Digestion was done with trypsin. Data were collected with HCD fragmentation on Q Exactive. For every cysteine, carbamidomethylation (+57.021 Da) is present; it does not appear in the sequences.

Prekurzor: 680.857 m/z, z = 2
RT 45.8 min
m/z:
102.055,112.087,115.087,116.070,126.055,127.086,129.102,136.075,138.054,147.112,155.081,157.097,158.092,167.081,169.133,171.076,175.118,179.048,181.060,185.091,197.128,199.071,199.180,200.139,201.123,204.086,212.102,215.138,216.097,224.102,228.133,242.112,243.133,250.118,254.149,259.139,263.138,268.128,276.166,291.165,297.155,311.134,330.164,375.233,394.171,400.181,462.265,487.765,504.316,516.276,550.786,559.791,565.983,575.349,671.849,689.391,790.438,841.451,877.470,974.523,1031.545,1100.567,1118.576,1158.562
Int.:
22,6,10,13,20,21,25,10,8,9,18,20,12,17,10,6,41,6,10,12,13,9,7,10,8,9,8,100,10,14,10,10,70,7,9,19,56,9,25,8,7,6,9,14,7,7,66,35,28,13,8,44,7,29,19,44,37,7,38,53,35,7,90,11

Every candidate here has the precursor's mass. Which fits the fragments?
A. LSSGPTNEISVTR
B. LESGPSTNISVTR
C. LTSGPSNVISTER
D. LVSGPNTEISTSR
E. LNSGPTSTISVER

B - LESGPSTNISVTR.

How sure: 99%
Annotated peaks:
102.055 → imm. E
112.087 → imm. R-NH3
127.086 → int(GP-CO)
155.081 → int(GP)
157.097 → int(PS-CO)
158.092 → y(1)-NH3
167.081 → int(PS-H2O)
175.118 → y(1)
185.091 → int(PS)
200.139 → int(NI-CO)
201.123 → int(IS)
215.138 → a(2)
216.097 → int(TN)
224.102 → int(SGP-H2O)
228.133 → int(NI)
242.112 → int(SGP)
243.133 → b(2)
259.139 → y(2)-NH3
276.166 → y(2)
330.164 → b(3)
375.233 → y(3)
400.181 → int(PSTN)
462.265 → y(4)
487.765 → y(9) 2+
516.276 → y(10) 2+
550.786 → y(11)-H2O 2+
559.791 → y(11) 2+
575.349 → y(5)
671.849 → p-H2O 2+
689.391 → y(6)
790.438 → y(7)
877.470 → y(8)
974.523 → y(9)
1031.545 → y(10)
1100.567 → y(11)-H2O
1118.576 → y(11)